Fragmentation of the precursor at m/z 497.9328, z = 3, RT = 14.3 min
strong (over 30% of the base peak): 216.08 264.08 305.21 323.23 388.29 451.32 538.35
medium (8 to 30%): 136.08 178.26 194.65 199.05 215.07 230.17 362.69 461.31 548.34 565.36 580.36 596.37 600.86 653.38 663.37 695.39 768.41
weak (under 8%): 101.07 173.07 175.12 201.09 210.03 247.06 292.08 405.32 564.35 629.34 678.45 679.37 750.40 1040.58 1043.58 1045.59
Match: C(cam)MK(tmtpro)DDSK(tmtpro)
Est. probability: 99%
Formula: C49[13C]14H108N12[15N]4O20S2; Calculated monoisotopic mass: 1490.7718 Da; Error: +3.2 ppm; Explained intensity: 41%; Backbone bonds with an ion: 5 of 6; Neutral mass: 1490.777 Da; Order not shown by the fragments: C1-M2
Ion assignments: 451.32 [y1], 305.21 [whole tag], 538.35 [y2], 264.08 [a2], 600.86 [y5(2+)], 768.41 [y4], 653.38 [y3], 663.37 [int. K(tmtpro)DD], 362.69 [b3(2+)], 292.08 [b2], 679.37 [int. MK(tmtpro)D], 750.40 [y4-H2O]

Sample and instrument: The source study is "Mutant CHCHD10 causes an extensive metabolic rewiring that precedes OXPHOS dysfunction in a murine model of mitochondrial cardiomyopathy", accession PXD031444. The sample was sourced from Mus musculus. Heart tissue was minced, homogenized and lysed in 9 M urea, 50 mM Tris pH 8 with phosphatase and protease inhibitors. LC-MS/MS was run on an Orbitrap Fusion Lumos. Sample conditions: material: heart. The peptides come from proteins digested with trypsin. Fragment spectra were generated by HCD and measured on Orbitrap Fusion Lumos.